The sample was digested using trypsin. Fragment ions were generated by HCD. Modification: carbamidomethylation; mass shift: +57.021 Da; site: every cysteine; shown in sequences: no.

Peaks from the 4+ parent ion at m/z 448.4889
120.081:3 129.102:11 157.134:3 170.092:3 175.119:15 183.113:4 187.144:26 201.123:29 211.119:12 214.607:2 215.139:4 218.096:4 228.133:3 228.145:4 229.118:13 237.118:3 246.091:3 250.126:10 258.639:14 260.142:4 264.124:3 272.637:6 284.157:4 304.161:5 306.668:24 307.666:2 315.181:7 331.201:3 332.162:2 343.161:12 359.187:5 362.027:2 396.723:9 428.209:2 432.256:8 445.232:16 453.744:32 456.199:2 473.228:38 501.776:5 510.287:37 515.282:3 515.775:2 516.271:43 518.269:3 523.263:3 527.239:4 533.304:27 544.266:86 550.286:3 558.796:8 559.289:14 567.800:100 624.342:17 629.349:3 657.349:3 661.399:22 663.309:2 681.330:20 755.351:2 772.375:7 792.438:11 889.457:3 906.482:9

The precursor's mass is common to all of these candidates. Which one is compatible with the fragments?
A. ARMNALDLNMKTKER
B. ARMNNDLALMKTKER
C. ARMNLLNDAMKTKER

Chosen: A (ARMNALDLNMKTKER). A count of matched b and y ions gives 21 for A, 12 for B and 12 for C.

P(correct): 0.99
Peak assignments: 175.119 -> y1 | 304.161 -> y2 | 432.256 -> y3 | 533.304 -> y4 | 661.399 -> y5 | 331.201 -> y5++ | 792.438 -> y6 | 396.723 -> y6++ | 906.482 -> y7 | 453.744 -> y7++ | 510.287 -> y8++ | 567.800 -> y9++ | 624.342 -> y10++ | 228.145 -> b2 | 359.187 -> b3 | 473.228 -> b4 | 237.118 -> b4++ | 544.266 -> b5 | 272.637 -> b5++ | 657.349 -> b6 | 772.375 -> b7 | 258.639 -> y4-NH3++ | 889.457 -> y7-NH3 | 445.232 -> y7-NH3++ | 501.776 -> y8-NH3++ | 558.796 -> y9-H2O++ | 559.289 -> y9-NH3++ | 211.119 -> b2-NH3 | 456.199 -> b4-NH3 | 527.239 -> b5-NH3 | 264.124 -> b5-NH3++ | 755.351 -> b7-NH3 | 516.271 -> a5 | 201.123 -> int LD-CO | 218.096 -> int MN-CO | 228.133 -> int LN | 229.118 -> int LD | 246.091 -> int MN | 260.142 -> int MK | 343.161 -> int DLN